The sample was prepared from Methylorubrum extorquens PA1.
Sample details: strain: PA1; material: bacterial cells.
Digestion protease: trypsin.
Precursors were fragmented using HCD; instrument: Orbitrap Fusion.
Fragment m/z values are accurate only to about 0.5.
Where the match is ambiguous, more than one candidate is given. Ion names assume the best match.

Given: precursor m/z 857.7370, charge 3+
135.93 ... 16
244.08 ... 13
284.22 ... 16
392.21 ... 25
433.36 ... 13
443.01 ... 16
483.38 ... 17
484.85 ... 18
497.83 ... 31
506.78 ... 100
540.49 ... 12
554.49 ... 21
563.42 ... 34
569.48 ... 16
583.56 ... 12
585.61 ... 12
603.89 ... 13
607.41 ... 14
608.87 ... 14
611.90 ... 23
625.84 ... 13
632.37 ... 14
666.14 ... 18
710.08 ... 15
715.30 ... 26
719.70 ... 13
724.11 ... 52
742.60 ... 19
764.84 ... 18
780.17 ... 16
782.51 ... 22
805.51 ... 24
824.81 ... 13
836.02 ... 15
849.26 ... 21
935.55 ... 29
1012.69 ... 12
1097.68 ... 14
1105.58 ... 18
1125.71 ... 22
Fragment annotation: 632.37 = y6, 935.55 = y9 +DST, 724.11 = y14(2+), 782.51 = b6, 1012.69 = b8 +TE, 506.78 = b8(2+), 1125.71 = b9 +L, 563.42 = b9(2+), 611.90 = b10(2+) +P, 836.02 = y16-H2O(2+), 497.83 = b8-H2O(2+), 1097.68 = a9, 135.93 = immonium Y
Sequences that fit:
1. RVPEHYTELPADDLDSTDEAAAR (prob. 0.90)
Mass error: +0.3 ppm; Residues whose order the peaks leave open: R1-Y6, T7-E8, A11-L14, D15-T17, D18-R23